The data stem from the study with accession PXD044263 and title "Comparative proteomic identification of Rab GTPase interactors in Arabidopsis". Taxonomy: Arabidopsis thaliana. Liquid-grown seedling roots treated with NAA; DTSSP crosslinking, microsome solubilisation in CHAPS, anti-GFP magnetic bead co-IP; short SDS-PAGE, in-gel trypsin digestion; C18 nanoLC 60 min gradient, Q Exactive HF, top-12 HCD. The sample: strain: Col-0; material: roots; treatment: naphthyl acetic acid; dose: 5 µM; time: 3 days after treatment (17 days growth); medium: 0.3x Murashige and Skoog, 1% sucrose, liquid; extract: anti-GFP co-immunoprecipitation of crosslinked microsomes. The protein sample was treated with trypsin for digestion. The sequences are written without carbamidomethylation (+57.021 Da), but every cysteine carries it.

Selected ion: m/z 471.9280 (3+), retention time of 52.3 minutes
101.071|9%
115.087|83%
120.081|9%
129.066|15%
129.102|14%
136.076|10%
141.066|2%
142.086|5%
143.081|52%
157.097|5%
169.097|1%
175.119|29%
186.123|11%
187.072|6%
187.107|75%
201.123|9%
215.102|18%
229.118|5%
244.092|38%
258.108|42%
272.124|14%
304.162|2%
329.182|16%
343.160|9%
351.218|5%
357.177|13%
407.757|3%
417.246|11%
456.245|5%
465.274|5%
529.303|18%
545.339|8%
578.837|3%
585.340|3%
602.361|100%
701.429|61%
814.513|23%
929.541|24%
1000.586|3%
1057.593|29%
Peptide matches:
* AADVGADLVGKIER - 99%
Elemental formula: C60H104N18O21 | Explained intensity: 96% | Bond coverage: 12 of 13 | Protein match: Pyrophosphate-energized vacuolar membrane proton pump 1 (AVP1, P31414) | Taxon: Arabidopsis thaliana | Measured neutral mass: 1412.762 Da | Residues whose order the peaks leave open: none
Fragment annotation:
602.361  y5
115.087  a2
187.107  DV-CO internal
701.429  y6
143.081  b2
258.108  b3
244.092  GAD internal
175.119  y1
1057.593  y10
929.541  y8
814.513  y7
529.303  y10++
215.102  DV internal
329.182  a4
129.066  GA internal
272.124  DVG internal
129.102  VG-CO internal
357.177  b4
186.123  GK internal
417.246  y3
343.160  ADVG internal
101.071  GA-CO internal
201.123  DL-CO internal
545.339  y4
187.072  AD internal
465.274  y8++
157.097  VG internal
229.118  DL internal
351.218  y6++
407.757  y7++
585.340  y5-NH3
1000.586  y9
578.837  y11++
304.162  y2